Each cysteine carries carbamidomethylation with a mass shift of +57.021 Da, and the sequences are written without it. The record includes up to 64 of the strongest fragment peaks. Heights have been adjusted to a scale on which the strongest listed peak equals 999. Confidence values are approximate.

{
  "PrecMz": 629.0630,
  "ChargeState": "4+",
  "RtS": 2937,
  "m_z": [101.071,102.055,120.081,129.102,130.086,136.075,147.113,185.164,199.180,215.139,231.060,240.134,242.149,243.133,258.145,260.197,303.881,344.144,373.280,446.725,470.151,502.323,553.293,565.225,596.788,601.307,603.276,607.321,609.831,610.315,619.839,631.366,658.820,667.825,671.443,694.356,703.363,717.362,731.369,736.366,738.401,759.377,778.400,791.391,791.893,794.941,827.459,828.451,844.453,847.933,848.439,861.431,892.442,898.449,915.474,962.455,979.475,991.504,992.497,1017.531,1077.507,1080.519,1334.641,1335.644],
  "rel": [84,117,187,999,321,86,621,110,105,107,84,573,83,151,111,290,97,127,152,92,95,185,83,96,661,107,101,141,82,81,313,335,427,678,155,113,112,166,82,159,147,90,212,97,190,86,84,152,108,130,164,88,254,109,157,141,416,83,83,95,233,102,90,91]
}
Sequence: EKSEFKLELDDVTSNM(+15.99)EQ(+0.98)IIK, 0.99
Mods: oxidation on M16 and deamidation on Q18
Chemical formula: C108H177N25O41S
Calculated monoisotopic mass: 2512.2255 Da
Error: -1.0 ppm
Explained intensity: 65%
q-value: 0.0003
Precursor neutral mass: 2512.223 Da
Stretches of unproven order: E1-K2, S3-E8, L9-D10
Peak assignments: [(102.06, "a1"), (120.08, "imm F"), (129.10, "y1-H2O"), (130.09, "y1-NH3"), (147.11, "y1"), (215.14, "int. LE-CO"), (231.06, "int. DD"), (240.13, "b2-H2O"), (243.13, "int. LE"), (258.15, "b2"), (260.20, "y2"), (344.14, "int. LDD"), (373.28, "y3"), (446.73, "y7 2+"), (502.32, "y4"), (601.31, "b10-H2O 2+"), (603.28, "b5-H2O"), (610.32, "b10 2+"), (631.37, "y5"), (658.82, "b11-H2O 2+"), (667.83, "b11 2+"), (717.36, "b12 2+"), (731.37, "b6-H2O"), (759.38, "b13-NH3 2+"), (778.40, "y6"), (844.45, "b7-H2O"), (892.44, "y7"), (915.47, "y8-CH4SO"), (962.46, "y8-NH3"), (979.48, "y8"), (991.50, "b8"), (1080.52, "y9"), (1334.64, "b11"), (1335.64, "b11 isotope")]

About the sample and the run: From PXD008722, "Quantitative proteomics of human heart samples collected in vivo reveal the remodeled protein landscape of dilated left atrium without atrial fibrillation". This sample is of Homo sapiens origin. Recorded for this sample: material: right atrium biopsy; clinical group: mitral valve regurgitation; fraction: 2. Digestion was done with trypsin. Fragmentation by HCD; spectra measured on Q Exactive.